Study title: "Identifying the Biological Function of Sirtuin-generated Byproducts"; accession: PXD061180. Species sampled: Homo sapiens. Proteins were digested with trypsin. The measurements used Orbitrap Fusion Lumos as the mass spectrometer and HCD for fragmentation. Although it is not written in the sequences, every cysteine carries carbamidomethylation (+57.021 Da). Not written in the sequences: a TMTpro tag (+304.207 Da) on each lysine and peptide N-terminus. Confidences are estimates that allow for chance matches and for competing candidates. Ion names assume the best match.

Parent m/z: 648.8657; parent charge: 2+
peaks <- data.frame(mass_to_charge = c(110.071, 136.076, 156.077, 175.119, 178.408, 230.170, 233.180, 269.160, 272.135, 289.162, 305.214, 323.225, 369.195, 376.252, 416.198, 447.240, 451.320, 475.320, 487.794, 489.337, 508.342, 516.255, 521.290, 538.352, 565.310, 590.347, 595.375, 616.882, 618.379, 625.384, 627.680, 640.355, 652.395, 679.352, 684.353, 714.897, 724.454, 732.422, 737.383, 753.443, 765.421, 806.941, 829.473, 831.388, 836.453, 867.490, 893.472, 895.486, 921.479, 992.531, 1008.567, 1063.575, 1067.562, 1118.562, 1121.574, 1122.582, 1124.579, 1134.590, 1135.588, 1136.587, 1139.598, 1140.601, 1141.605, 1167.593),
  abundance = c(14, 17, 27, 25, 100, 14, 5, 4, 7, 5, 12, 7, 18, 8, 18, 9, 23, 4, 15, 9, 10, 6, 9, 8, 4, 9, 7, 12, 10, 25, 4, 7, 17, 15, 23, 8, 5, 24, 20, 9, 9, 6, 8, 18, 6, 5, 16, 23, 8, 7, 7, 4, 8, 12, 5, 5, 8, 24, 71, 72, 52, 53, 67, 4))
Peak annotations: y1 +R at 175.12; y2 +N at 289.16; y4 +YI at 565.31; y5 +N at 679.35; y7 +LE at 921.48; b1 +A at 376.25; b2 +L at 489.34; b3 +E at 618.38; b4 +N at 732.42; b5 +Y at 895.49; b6 +I at 1008.57; y2-NH3 at 272.14; a5 at 867.49; p-NH3++ at 640.36; Imm-Y at 136.08; tag ion at 305.21
Match: ALENYINR, probability 99%
Modifications: only the fixed ones
Calculated mass: 1295.7158 Da
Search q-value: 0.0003
Protein match: U6 snRNA-associated Sm-like protein LSm8 (LSM8, O95777)
Position in protein: 4-11
Species: Homo sapiens
Cleavage: one end was not made by the enzyme